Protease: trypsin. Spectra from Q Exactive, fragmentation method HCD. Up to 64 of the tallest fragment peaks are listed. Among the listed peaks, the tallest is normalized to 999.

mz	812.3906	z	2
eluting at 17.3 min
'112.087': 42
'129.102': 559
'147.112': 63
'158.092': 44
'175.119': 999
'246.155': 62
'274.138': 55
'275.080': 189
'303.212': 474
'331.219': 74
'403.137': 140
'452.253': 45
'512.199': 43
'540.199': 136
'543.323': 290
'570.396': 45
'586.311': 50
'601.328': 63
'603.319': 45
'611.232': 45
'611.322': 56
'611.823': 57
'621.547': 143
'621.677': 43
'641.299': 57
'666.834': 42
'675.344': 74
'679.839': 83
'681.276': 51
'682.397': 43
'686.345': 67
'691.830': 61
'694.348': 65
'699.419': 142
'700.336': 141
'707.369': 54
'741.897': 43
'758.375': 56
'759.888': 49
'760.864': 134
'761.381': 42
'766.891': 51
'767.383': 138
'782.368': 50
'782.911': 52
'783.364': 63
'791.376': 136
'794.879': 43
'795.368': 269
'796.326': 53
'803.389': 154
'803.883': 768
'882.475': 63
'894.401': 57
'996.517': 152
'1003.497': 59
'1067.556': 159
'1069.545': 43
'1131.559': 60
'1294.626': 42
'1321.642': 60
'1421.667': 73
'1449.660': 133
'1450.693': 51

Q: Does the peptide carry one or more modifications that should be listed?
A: Yes. To report: carbamidomethylation on C2.

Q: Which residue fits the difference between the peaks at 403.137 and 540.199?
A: gap=137.062; residue=histidine (H); residue mass=137.059

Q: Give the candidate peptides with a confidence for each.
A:
#1 NC[+57.0215]QHANAERPTVAR	99%

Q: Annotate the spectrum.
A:
- 175.119: y1
- 246.155: y2
- 543.323: y5
- 699.419: y6
- 611.322: y11^2
- 275.080: b2
- 403.137: b3
- 540.199: b4
- 611.232: b5
- 1449.660: b13
- 158.092: y1-17
- 682.397: y6-17
- 882.475: y8-17
- 996.517: y9-17
- 1067.556: y10-17
- 666.834: y12-17^2
- 512.199: a4
- 1421.667: a13
- 803.389: parent-18^2
- 803.883: parent-17^2
- 112.087: R-17 immonium
- 611.823: y11^2+i

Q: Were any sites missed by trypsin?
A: Count: 0.